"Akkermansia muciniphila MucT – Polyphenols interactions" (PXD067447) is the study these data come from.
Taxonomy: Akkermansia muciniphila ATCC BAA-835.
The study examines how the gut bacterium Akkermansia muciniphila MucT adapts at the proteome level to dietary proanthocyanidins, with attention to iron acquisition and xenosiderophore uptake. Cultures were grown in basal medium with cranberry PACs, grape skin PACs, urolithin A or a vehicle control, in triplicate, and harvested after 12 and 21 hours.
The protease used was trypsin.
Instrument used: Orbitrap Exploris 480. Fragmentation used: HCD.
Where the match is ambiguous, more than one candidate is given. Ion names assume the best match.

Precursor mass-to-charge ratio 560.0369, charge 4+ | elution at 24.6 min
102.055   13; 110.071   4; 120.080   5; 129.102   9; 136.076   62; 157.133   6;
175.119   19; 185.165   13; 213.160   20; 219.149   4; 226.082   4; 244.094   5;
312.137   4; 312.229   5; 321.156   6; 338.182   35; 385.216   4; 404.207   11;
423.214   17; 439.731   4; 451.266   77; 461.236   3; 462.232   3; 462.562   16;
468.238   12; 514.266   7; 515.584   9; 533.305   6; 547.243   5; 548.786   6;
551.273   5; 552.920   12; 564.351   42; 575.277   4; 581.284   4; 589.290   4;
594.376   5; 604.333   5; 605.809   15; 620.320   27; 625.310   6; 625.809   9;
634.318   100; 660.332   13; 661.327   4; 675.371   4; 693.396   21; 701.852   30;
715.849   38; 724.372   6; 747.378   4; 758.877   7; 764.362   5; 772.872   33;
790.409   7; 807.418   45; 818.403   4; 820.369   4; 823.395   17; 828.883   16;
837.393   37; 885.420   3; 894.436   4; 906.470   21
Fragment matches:
y1 +R: 175.119
y2 +Y: 338.182
y3 +L: 451.266
y4 +L: 564.351
y5 +E: 693.396
b3 +IRD: 385.216
b4 +E: 514.266
b7²⁺ +AHR: 439.731
b9²⁺ +FA: 548.786
b10²⁺ +N: 605.809
b10³⁺: 404.207
b11²⁺ +G: 634.318
b11³⁺: 423.214
b12²⁺ +Y: 715.849
b13²⁺ +N: 772.872
b13³⁺: 515.584
b14²⁺ +E: 837.393
y2-NH3: 321.156
y6-NH3: 790.409
y13-NH3²⁺: 818.403
b11-H2O²⁺: 625.310
b11-NH3²⁺: 625.809
b13-NH3²⁺: 764.362
b14-NH3²⁺: 828.883
b15-NH3²⁺: 885.420
int NE-H2O: 226.082
int NE: 244.094
imm E: 102.055
imm H: 110.071
imm F: 120.080
imm Y: 136.076
Likeliest peptide: IRDEAHRFANGYNELLYR
How sure: 0.99
PTMs: none
Calculated mass: 2236.1137 Da
Mass error: +2.1 ppm
Share of listed intensity explained: 65%
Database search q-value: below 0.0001
Protein: Excinuclease ABC C subunit domain protein (Amuc_1237, B2URH7)
Protein's organism: Akkermansia muciniphila